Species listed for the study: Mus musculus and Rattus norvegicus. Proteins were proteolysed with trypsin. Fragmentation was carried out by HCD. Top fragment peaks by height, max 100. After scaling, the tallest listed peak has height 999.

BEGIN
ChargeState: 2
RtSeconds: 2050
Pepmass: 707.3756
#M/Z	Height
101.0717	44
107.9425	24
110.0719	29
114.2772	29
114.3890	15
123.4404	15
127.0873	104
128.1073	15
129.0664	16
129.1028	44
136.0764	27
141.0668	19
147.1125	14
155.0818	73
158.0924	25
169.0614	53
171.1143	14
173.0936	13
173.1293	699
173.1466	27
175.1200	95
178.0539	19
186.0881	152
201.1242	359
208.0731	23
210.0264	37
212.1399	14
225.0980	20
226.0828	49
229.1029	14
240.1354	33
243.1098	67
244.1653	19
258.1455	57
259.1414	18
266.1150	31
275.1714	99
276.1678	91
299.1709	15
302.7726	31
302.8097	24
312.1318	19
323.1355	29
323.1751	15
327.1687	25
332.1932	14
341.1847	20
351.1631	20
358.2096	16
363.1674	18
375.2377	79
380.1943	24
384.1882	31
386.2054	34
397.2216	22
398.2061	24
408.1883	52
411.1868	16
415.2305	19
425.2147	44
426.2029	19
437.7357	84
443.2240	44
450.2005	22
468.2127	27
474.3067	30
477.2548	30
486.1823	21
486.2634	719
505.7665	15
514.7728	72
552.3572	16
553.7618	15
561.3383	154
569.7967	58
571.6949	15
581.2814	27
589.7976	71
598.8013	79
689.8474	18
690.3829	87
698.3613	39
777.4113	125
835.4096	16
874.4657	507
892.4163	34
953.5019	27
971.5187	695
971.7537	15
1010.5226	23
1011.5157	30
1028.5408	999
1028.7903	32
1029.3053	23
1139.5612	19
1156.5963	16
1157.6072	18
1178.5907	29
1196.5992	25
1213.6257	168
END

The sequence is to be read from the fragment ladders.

The precursor m/z of 707.3756 at charge 2+ translates to a neutral mass of 1412.737 Da.

y series, read from the C-terminus, beginning at water plus a proton (19.018):
y1 175.1200: +156.1022 = R
y2 276.1678: +101.0478 = T
y3 375.2377: +99.0699 = V
y4 474.3067: +99.0690 = V
y5 561.3383: +87.0316 = S
y6 690.3829: +129.0446 = E
y7 777.4113: +87.0284 = S
y8 874.4657: +97.0544 = P
y9 971.5187: +97.0530 = P
y10 1028.5408: +57.0221 = G
y11 1156.5963: +128.0555 = Q
y12 1213.6257: +57.0294 = G
Final y -> MH+: 200.12 = possibly L/I + S, or T + V (order not shown)

b ladder from the N-terminus, baseline proton = 1.007:
b2 201.1242: +200.1169 = possibly L/I + S, or T + V (order not shown)
b3 258.1455: +57.0213 = G
b4 386.2054: +128.0599 = Q
b5 443.2240: +57.0186 = G

From these steps alone: [200.1169 Da]GQGPPSESVVTR.

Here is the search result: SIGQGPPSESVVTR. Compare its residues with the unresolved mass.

200.1169: SI, 200.116 by calculation
Calculated mass 1412.726 Da; observed 1412.737 Da.

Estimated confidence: 99%
Labelled peaks:
mz,ion
101.0717,Imm-Q
127.0873,internal GP-CO
155.0818,internal GP
158.0924,y1-NH3
171.1143,internal IG
173.1293,a2
175.1200,y1
186.0881,internal GQ
201.1242,b2
240.1354,b3-H2O
243.1098,internal GQG
258.1455,b3
259.1414,y2-NH3
276.1678,y2
299.1709,internal IGQ
358.2096,y3-NH3
375.2377,y3
380.1943,internal QGPP
386.2054,b4
411.1868,internal PPSE
415.2305,a5
425.2147,b5-H2O
426.2029,b5-NH3
437.7357,y8++
443.2240,b5
474.3067,y4
477.2548,y9-H2O++
486.2634,y9++
505.7665,y10-H2O++
514.7728,y10++
561.3383,y5
569.7967,y11-H2O++
598.8013,y12-NH3++
690.3829,y6
698.3613,p-H2O++
777.4113,y7
874.4657,y8
953.5019,y9-H2O
971.5187,y9
1010.5226,y10-H2O
1011.5157,y10-NH3
1028.5408,y10
1139.5612,y11-NH3
1156.5963,y11
1157.6072,y11 isotope
1196.5992,y12-NH3
1213.6257,y12